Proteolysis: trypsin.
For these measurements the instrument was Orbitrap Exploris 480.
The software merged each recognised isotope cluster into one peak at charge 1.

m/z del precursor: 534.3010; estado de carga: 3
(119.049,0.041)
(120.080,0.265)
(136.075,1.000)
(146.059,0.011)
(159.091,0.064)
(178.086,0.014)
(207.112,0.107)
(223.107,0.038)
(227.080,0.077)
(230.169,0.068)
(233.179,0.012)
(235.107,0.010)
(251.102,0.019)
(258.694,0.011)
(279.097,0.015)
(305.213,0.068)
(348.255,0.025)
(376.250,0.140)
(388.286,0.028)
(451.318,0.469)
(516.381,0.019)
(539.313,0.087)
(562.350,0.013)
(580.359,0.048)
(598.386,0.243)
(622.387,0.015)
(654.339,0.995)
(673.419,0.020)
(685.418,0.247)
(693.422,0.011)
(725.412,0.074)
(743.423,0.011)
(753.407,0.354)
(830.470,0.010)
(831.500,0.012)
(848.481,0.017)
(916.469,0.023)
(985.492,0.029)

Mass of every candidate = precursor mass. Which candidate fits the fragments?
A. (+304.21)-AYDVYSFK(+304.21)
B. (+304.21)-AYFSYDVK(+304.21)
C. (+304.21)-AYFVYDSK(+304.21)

A, sequence (+304.21)-AYDVYSFK(+304.21). Series b and y, matched ions: 9 for A, 3 for B and 3 for C.

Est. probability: 99%
Fragment ions:
y1	451.318
y2	598.386
y3	685.418
y4	848.481
b1	376.250
b2	539.313
b3	654.339
b4	753.407
b5	916.469
y4-18	830.470
b6-18	985.492
a1	348.255
a4	725.412
int SF-28	207.112
int YS-28	223.107
int SF	235.107
int YS	251.102
int YD	279.097
immonium F	120.080
immonium Y	136.075
cleaved tag	305.213